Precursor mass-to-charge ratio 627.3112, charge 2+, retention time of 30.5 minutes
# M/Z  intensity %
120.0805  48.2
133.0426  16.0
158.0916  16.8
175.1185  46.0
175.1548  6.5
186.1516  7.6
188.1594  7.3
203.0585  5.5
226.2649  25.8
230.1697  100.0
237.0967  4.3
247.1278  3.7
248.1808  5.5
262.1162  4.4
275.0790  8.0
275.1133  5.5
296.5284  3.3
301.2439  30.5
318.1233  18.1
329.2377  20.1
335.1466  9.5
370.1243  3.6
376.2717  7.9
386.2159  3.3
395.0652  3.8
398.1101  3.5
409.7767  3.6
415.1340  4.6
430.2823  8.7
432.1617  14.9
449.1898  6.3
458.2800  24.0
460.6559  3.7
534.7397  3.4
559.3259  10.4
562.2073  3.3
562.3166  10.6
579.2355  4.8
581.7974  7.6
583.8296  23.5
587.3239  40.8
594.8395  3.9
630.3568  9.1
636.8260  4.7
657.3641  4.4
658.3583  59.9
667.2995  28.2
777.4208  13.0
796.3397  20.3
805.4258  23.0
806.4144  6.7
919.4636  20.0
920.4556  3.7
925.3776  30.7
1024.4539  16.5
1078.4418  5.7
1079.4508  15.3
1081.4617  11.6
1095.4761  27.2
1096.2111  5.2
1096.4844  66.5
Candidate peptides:
1. [TMT6plex]-VEEAFNC[Carbamidomethyl]R	confident
Mods: a TMT 6/10/11-plex tag on the N-terminus and carbamidomethylation on C7 | Calculated monoisotopic mass: 1252.6073 Da | Protein's organism: Homo sapiens | Residues whose order the peaks leave open: none
Annotation: 120.0805 imm. F, 133.0426 imm. C(cam), 158.0916 y1-NH3+, 175.1185 y1+, 230.1697 tag ion, 262.1162 FN internal, 275.0790 NC[Carbamidomethyl] internal, 301.2439 a1+, 318.1233 y2-NH3+, 329.2377 b1+, 335.1466 y2+, 430.2823 a2+, 432.1617 y3-NH3+, 449.1898 y3+, 458.2800 b2+, 559.3259 a3+, 579.2355 y4-NH3+, 587.3239 b3+, 658.3583 b4+, 667.2995 y5+, 796.3397 y6+, 805.4258 b5+, 919.4636 b6+, 925.3776 y7+

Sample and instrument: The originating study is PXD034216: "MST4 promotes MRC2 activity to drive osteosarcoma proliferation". The sample was sourced from Homo sapiens. Recorded for this sample: strain: SaOS-2; material: osteosarcoma cells; tmt mix: MST4 overexpression and empty vector control, three replicates each. enzyme=trypsin. MS2 spectra: HCD, acquired on Orbitrap Fusion.